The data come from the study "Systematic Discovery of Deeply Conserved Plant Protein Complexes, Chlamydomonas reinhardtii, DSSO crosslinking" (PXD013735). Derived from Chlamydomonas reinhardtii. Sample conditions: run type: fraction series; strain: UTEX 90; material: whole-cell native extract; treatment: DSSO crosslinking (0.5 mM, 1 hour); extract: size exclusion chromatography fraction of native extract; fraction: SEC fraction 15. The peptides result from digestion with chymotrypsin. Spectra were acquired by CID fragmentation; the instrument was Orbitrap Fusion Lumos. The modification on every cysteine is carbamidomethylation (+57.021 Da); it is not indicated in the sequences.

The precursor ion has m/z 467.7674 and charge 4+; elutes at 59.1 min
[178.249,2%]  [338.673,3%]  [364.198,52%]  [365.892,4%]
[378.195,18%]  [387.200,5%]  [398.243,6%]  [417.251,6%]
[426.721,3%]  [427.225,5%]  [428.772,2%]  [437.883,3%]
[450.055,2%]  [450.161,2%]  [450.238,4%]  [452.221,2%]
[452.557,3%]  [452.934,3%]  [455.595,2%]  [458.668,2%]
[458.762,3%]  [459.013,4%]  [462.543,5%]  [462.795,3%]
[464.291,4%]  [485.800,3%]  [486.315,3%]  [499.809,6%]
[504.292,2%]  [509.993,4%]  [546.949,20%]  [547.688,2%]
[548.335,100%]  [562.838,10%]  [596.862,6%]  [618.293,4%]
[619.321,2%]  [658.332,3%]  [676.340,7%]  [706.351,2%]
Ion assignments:
428.772 y7^2+
464.291 y8^2+ +A
499.809 y9^2+ +A
548.335 y10^2+ +P
365.892 y10^3+
596.862 y11^2+ +P
398.243 y11^3+
417.251 y12^3+ +G
455.595 y13^3+ +D
504.292 b4
619.321 b5 +D
676.340 b6 +G
338.673 b6^2+
387.200 b7^2+ +P
658.332 b6-H2O
378.195 b7-H2O^2+
426.721 b8-H2O^2+
Sequence: RFLSDGPPAAVREARLL
ID confidence: probable
Molecular formula: C83H138N26O23 | Monoisotopic mass: 1867.0428 Da | Share of listed intensity explained: 55% | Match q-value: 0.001 | Protein: UDP-glucose:glycoprotein glucosyltransferase (CHLRE_05g233303v5, A0A2K3DRT8) | Location: 974-990 | Organism: Chlamydomonas reinhardtii